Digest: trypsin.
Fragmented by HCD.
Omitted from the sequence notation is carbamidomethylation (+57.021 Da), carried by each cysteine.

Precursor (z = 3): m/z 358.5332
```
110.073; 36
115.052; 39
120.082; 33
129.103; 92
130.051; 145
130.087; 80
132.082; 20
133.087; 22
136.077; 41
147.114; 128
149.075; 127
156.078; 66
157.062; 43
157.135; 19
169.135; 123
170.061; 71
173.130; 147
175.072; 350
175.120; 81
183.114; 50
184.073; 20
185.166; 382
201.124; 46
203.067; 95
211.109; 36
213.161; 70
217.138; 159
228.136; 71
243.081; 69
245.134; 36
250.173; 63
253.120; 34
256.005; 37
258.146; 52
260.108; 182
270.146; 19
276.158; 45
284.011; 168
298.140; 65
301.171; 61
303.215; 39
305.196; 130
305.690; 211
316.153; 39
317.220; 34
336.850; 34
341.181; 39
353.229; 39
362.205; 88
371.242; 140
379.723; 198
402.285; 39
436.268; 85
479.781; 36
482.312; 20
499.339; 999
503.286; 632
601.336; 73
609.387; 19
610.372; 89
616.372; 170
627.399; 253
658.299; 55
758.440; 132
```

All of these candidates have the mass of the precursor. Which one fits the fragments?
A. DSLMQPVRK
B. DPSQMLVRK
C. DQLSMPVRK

DSLMQPVRK, option A.

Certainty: confident, 99%
Fragment annotation: y_1 (147.114) | y_2 (303.215) | y_3 (402.285) | y_4 (499.339) | y_4++ (250.173) | y_5 (627.399) | y_6 (758.440) | y_6++ (379.723) | y_7++ (436.268) | y_8++ (479.781) | b_2 (203.067) | b_3 (316.153) | y_1-H2O (129.103) | y_1-NH3 (130.087) | y_4-NH3 (482.312) | y_5-NH3 (610.372) | y_5-NH3++ (305.690) | b_3-H2O (298.140) | a_2 (175.072) | int. SL-CO (173.130) | int. SL-H2O (183.114) | int. SL (201.124) | int. LM-CO (217.138) | int. LM (245.134) | int. MQ (260.108)